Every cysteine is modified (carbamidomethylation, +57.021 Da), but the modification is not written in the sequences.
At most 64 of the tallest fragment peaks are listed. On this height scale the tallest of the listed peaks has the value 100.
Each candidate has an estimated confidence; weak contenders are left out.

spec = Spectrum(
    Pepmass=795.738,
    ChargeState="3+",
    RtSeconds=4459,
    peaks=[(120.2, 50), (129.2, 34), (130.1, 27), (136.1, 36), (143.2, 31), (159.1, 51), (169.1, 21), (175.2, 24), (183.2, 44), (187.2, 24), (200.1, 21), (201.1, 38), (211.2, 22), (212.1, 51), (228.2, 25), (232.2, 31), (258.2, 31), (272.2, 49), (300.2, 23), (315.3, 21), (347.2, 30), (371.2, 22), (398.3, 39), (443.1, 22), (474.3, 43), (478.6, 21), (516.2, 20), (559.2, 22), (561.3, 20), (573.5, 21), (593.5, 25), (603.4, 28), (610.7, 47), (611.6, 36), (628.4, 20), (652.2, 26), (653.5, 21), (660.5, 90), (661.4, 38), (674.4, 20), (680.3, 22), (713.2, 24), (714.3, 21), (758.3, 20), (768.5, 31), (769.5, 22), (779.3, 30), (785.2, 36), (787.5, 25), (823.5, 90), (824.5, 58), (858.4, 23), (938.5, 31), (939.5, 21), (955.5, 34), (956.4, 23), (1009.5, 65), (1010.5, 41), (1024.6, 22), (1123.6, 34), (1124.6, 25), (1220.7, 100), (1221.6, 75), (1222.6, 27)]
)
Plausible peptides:
#1 WVGNEQAVAPLPNWYSVLEGR: 99%
Chemical formula: C110H161N29O31; Bond coverage: 10 of 20; Taxon: Exaiptasia diaphana; Observed mass: 2384.192 Da; Stretches of unproven order: W1-A9, P10-L11, L18-E19
Matched peaks: Imm-Y = 136.1, Imm-W = 159.1, y1 = 175.2, y2 = 232.2, a2 = 258.2, a3 = 315.3, y4 = 474.3, y5 = 573.5, y10^2 = 610.7, y6 = 660.5, y6 13C = 661.4, y7 = 823.5, y7 13C = 824.5, b9-NH3 = 938.5, b9-NH3 13C = 939.5, b9 = 955.5, b9 13C = 956.4, y8 = 1009.5, y8 13C = 1010.5, y9 = 1123.6, y9 13C = 1124.6, y10 = 1220.7, y10 13C = 1221.6

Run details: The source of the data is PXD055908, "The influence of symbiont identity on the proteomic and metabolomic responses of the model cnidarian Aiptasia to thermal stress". organism=Exaiptasia diaphana. Recorded for this sample: material: host tissue fraction (symbionts removed). The proteins had been digested by trypsin. Spectra were recorded on Orbitrap Fusion Lumos using HCD fragmentation. Fragments were measured at unit resolution, so match them within 0.5 m/z.